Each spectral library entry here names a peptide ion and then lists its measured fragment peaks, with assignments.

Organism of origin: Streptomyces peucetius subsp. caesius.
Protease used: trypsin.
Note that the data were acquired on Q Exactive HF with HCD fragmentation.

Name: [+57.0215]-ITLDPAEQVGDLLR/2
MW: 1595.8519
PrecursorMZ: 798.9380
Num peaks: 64
110.072 33
120.081 155
121.950 45
129.103 65
130.086 35
136.076 216
141.102 55 int(PA-CO)
143.118 999 a1
147.113 54
157.134 34
158.092 40 y1-NH3
169.098 80 int(PA)
169.133 29
173.129 28
175.119 162 y1
185.128 55
187.144 45 int(TL-CO)
197.129 30 int(TL-H2O)
198.161 29
199.110 27
199.144 174
200.140 35
204.134 31
209.128 31
213.087 28 int(DP)
215.140 39 int(TL)
226.155 77
227.102 42
227.139 192
228.138 30
234.123 129
235.146 35
244.165 212 a2
254.150 426 b2-H2O
262.118 57
272.160 247 b2
288.201 34 y2
298.139 37 int(PAE)
301.518 47
304.130 43
317.218 29
322.139 30
365.186 32
367.236 86 b3-H2O
392.183 36
401.288 143 y3
426.197 43 int(PAEQ)
455.253 29
500.269 65 b4
549.300 59 y10 2+
572.280 31
573.341 102 y5
672.403 49 y6
706.352 77
801.462 36
929.496 73 y8
1000.534 69 y9
1080.569 36 y10-NH3
1097.594 920 y10
1212.619 187 y11
1214.613 28
1325.711 193 y12
1327.691 30
1426.735 72 y13
Match probability: 85%

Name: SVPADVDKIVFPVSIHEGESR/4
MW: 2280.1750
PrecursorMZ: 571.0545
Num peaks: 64
157.097 149
159.113 888 a2
169.097 188 b2-H2O
169.134 793
175.119 296 y1
181.061 164
183.149 112
187.070 102
187.109 170 b2
197.129 627
199.072 303
199.181 211
201.124 132
213.160 102
215.139 136
217.082 124
225.160 144
243.134 108
262.150 268 y2
263.103 189
270.180 550
284.124 298 int(PAD)
301.517 159
310.213 355
348.194 105
355.198 106 b4
357.663 203 y6 2+
371.174 380
381.250 127
383.192 112 int(VPAD)
439.254 124
444.256 201
448.215 191 y4
457.722 127 y8 2+
498.222 179 int(PADVD)
515.294 390
547.281 108
555.780 308 y10 2+
567.314 243
577.256 229 y5
587.397 223
618.323 192
626.316 142 int(PADVDK)
629.815 137
630.321 615
666.379 225
667.371 103
702.419 109
714.315 320 y6
729.390 403
745.390 112
759.436 999
765.384 544
769.487 258
770.485 320
828.450 174
872.521 420
914.431 279 y8
985.585 101
1013.491 101 y9
1014.517 276
1085.557 242
1110.555 272 y10
1198.635 158
Match probability: 99%